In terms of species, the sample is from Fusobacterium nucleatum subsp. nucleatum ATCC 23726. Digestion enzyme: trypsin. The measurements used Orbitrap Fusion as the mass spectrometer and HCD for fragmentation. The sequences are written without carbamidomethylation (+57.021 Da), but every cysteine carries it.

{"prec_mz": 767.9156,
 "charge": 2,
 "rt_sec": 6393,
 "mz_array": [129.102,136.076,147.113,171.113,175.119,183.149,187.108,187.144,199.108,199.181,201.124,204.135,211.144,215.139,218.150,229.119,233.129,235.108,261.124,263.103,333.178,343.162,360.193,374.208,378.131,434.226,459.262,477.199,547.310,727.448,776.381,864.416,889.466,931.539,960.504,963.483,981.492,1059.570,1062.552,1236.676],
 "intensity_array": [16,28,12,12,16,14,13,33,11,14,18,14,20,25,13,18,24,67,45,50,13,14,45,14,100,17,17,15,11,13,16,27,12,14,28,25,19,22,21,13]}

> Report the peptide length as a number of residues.
Residues: 14.

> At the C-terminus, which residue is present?
Lysine, K.

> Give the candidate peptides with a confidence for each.
IPYVVVGTMEELGK (0.99)

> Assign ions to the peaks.
y1-H2O at 129.102 | imm Y at 136.076 | y1 at 147.113 | a2 at 183.149 | y2-NH3 at 187.108 | y2 at 204.135 | b2 at 211.144 | int(PYV) at 360.193 | b3 at 374.208 | int(PYVV) at 459.262 | y8 at 864.416 | y9 at 963.483 | y10 at 1062.552
Likely interfering peptide: DFDVVAINDLTDAK, 2+, precursor 768.39. Ions: y2 at 218.150 | b2 at 263.103 | y3 at 333.178 | b3 at 378.131 | y4 at 434.226 | b4 at 477.199 | y5 at 547.310 | y7 at 776.381 | y8 at 889.466 | y9 at 960.504 | y10 at 1059.570